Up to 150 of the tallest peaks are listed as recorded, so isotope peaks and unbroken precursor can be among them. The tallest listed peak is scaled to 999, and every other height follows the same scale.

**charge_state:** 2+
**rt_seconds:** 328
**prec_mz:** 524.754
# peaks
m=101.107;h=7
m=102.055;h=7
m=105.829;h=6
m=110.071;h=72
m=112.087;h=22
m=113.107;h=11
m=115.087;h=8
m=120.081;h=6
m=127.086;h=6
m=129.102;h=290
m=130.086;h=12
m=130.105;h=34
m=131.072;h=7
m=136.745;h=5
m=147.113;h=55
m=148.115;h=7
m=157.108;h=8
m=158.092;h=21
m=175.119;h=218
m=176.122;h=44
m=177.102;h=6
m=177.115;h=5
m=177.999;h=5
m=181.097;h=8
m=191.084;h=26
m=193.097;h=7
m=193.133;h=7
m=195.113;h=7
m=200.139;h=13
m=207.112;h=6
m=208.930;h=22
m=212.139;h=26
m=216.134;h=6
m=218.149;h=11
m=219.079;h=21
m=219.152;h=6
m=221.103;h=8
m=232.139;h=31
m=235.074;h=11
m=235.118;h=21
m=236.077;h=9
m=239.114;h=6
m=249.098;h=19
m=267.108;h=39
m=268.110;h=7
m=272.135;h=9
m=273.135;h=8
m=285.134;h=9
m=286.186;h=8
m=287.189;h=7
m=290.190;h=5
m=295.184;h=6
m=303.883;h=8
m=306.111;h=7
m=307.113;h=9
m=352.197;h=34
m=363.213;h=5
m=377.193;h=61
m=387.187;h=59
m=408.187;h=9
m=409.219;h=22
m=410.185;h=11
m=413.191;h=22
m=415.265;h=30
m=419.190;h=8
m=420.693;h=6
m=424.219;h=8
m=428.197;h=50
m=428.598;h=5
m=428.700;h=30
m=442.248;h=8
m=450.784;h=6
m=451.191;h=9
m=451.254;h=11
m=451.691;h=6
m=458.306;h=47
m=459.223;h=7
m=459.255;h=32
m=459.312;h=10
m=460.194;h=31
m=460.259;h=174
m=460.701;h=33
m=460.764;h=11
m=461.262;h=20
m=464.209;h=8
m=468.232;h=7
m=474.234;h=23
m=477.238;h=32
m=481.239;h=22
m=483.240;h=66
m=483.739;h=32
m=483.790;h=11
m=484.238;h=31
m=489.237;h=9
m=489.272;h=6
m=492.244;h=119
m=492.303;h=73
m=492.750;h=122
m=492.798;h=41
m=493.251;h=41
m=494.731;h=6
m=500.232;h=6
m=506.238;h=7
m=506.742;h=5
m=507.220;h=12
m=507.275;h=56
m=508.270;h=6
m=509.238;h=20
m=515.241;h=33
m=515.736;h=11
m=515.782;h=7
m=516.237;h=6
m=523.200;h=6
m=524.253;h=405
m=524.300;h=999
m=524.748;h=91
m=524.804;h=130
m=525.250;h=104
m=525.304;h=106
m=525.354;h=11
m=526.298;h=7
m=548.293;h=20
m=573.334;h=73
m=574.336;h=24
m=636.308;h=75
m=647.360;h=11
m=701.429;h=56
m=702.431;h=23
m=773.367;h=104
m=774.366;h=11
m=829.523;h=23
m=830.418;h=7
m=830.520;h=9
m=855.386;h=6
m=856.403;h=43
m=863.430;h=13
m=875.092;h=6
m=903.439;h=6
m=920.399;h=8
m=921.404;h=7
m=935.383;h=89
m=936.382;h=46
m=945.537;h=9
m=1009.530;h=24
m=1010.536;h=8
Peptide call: KM[Oxidation]HFQEGR (0.99)
Modifications: oxidation on M2; Chemical formula: C44H69N15O13S; Monoisotopic mass: 1047.4920 Da; Intensity explained: 22%; Cleavages seen: 6 of 7; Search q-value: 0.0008; Protein: Cdc42-interacting protein 4 (TRIP10, Q15642); Taxon: Homo sapiens; Neutral mass: 1047.493 Da; Stretches of unproven order: Q5-E6
Fragment ions: 175.119 y(1) +R; 232.139 y(2) +G; 489.237 y(4) +QE; 636.308 y(5) +F; 773.367 y(6) +H; 387.187 y(6)++; 920.399 y(7) +M[Oxidation]; 460.701 y(7)++; 413.191 b(3) +KM[Oxidation]H; 157.108 y(1)-H2O; 158.092 y(1)-NH3; 856.403 y(7)-CH4SO; 212.139 b(2)-CH4SO; 101.107 a(1); 492.750 precursor-CH4SO++; 524.748 precursor++; 102.055 immonium E; 110.071 immonium H; 112.087 immonium R-NH3; 120.081 immonium F; 176.122 y(1) iso1; 493.251 precursor-CH4SO++ iso1; 525.250 precursor++ iso1; 774.366 y(6) iso1; 921.404 y(7) iso1

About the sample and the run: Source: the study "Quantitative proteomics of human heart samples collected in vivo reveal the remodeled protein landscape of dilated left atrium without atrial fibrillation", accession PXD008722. Material from Homo sapiens was analysed. Conditions of this sample: material: right atrium biopsy; clinical group: mitral valve regurgitation; fraction: 9. The proteins underwent trypsin digestion. MS2 spectra: HCD, acquired on Q Exactive.